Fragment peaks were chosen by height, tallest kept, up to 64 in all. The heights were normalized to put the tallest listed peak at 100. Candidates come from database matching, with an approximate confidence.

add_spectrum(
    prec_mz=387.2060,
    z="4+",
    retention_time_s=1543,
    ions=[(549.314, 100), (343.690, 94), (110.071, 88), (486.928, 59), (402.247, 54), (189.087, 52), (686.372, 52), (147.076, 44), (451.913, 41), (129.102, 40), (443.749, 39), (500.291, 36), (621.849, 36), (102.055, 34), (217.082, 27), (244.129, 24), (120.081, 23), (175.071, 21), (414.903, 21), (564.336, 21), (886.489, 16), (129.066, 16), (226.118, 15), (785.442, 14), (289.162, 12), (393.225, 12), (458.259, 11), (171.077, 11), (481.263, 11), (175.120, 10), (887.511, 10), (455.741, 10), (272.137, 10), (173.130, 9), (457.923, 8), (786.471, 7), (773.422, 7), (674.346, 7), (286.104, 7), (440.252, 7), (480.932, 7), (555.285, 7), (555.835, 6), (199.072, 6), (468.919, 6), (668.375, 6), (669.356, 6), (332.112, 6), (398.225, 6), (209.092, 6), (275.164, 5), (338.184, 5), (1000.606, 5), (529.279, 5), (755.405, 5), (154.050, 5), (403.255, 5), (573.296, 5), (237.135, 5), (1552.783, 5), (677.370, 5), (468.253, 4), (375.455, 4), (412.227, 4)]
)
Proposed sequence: SSEDKITVHFINR
Confidence: 0.99
Modifications: none; Chemical formula: C67H108N20O22; Monoisotopic mass: 1544.7947 Da; Error: +0.1 ppm; Share of listed intensity explained: 77%; Bonds covered: 12 of 12; Protein's organism: Homo sapiens; Measured neutral mass: 1544.795 Da; Order not fixed by the main ion series: none
Assignments: 102.055 -> Imm-E | 110.071 -> Imm-H | 120.081 -> Imm-F | 147.076 -> a2 | 175.071 -> b2 | 175.120 -> y1 | 189.087 -> int(SE-CO) | 199.072 -> int(SE-H2O) | 217.082 -> int(SE) | 237.135 -> int(VH) | 244.129 -> int(DK) | 272.137 -> y2-NH3 | 275.164 -> y4++ | 286.104 -> b3-H2O | 289.162 -> y2 | 332.112 -> int(SED) | 338.184 -> int(TVH) | 343.690 -> y5++ | 393.225 -> y6++ | 402.247 -> y3 | 414.903 -> y10+++ | 443.749 -> y7++ | 457.923 -> y11+++ | 458.259 -> int(DKIT) | 486.928 -> y12+++ | 500.291 -> y8++ | 549.314 -> y4 | 564.336 -> y9++ | 621.849 -> y10++ | 677.370 -> y11-H2O++ | 686.372 -> y5 | 785.442 -> y6 | 886.489 -> y7

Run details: This sample is of Homo sapiens origin. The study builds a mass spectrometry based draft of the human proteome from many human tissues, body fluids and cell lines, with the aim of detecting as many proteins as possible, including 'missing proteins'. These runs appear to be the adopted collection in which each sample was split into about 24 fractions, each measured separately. Ion dissociation was performed by HCD.